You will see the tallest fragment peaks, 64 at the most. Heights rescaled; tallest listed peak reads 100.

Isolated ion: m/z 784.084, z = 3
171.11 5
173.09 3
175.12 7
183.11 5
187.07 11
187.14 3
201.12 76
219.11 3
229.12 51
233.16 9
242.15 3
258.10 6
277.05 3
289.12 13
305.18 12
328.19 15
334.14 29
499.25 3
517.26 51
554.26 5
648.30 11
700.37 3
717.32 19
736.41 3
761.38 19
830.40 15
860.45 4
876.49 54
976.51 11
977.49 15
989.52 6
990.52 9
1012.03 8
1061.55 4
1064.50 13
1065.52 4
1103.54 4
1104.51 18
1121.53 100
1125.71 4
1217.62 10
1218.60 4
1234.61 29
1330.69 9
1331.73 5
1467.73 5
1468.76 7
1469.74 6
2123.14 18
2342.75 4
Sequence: DIVATNGVIHLIDEVLMPDSAK
Confidence in the match: confident
Mods: none
Chemical formula: C103H172N26O34S
Theoretical neutral mass: 2349.2250 Da
Matched intensity: 43%
Bonds covered: 12 of 21
Precursor neutral mass: 2349.230 Da
Residues whose order the peaks leave open: D1-I2, T5-I9, D13-E14, P18-D19, S20-K22
What each peak is:
171.11 5 VA internal
173.09 3 AT internal
175.12 7 ?
183.11 5 ?
187.07 11 ?
187.14 3 ?
201.12 76 a2
219.11 3 ?
229.12 51 b2
233.16 9 ?
242.15 3 ?
258.10 6 ?
277.05 3 ?
289.12 13 ?
305.18 12 y3
328.19 15 b3
334.14 29 ?
499.25 3 y5-H2O
517.26 51 y5
554.26 5 ?
648.30 11 y6
700.37 3 ?
717.32 19 ?
736.41 3 ?
761.38 19 y7
830.40 15 ?
860.45 4 y8
876.49 54 ?
976.51 11 y18^2
977.49 15 ?
989.52 6 ?
990.52 9 ?
1012.03 8 y19^2
1061.55 4 y20^2
1064.50 13 ?
1065.52 4 ?
1103.54 4 ?
1104.51 18 y10
1121.53 100 ?
1125.71 4 ?
1217.62 10 y11
1218.60 4 ?
1234.61 29 ?
1330.69 9 y12
1331.73 5 ?
1467.73 5 y13
1468.76 7 ?
1469.74 6 ?
2123.14 18 ?
2342.75 4 ?

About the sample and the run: Taxonomy: Danio rerio. Homogenized mandible tissue protein (200 µg) digested by FASP with LysC and trypsin, C18 desalted; nanoUPLC 180 min reversed-phase gradient on Q Exactive HF, positive ESI, Top15 data-dependent HCD. Conditions of this sample: material: regenerating mandible tissue. The protease used was trypsin. Acquisition instrument: Q Exactive HF. Where isotope peaks gave a fragment's charge, it was converted to its singly charged m/z.